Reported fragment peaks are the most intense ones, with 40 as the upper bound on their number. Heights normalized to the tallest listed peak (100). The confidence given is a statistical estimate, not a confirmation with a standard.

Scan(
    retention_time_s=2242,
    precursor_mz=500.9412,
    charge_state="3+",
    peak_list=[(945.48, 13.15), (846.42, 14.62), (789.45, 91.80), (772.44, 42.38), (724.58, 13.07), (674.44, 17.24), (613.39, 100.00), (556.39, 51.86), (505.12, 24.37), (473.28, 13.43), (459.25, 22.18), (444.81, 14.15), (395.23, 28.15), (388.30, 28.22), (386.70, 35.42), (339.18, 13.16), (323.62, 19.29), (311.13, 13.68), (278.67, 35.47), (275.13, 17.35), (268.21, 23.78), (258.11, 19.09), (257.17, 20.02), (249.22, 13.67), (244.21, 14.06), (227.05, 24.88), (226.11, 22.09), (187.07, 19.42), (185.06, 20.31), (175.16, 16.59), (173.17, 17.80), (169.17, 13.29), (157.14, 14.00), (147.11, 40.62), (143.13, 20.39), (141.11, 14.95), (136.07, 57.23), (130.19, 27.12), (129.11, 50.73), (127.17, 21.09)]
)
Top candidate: KRPEYDVGPALQK
Confidence in the match: secure
Mods: none
Chemical formula: C67H109N19O20
Precursor error: -5.2 ppm
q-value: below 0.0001
Taxon: Prymnesium parvum
What each peak is: 147.11 y1 | 275.13 y2 | 388.30 y3 | 459.25 y4 | 556.39 y5 | 278.67 y5²⁺ | 613.39 y6 | 143.13 b2²⁺ | 674.44 b5 | 789.45 b6 | 395.23 b6²⁺ | 444.81 b7²⁺ | 945.48 b8 | 473.28 b8²⁺ | 129.11 y1-H2O | 268.21 b2-NH3 | 257.17 y2-H2O or a2 | 136.07 imm(Y)

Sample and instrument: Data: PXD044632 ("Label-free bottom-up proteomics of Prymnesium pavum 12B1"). Organism of origin: Prymnesium parvum. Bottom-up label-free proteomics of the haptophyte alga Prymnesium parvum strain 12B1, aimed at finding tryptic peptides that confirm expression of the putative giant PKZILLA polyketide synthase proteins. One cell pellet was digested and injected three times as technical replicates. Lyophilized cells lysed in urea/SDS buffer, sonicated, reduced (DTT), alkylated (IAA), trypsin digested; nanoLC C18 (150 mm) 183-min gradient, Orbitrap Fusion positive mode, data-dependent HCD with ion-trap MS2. The protein sample was treated with trypsin for digestion. Instrument: Orbitrap Fusion; fragmentation: HCD. MS2 resolution: low (0.5 m/z tolerance).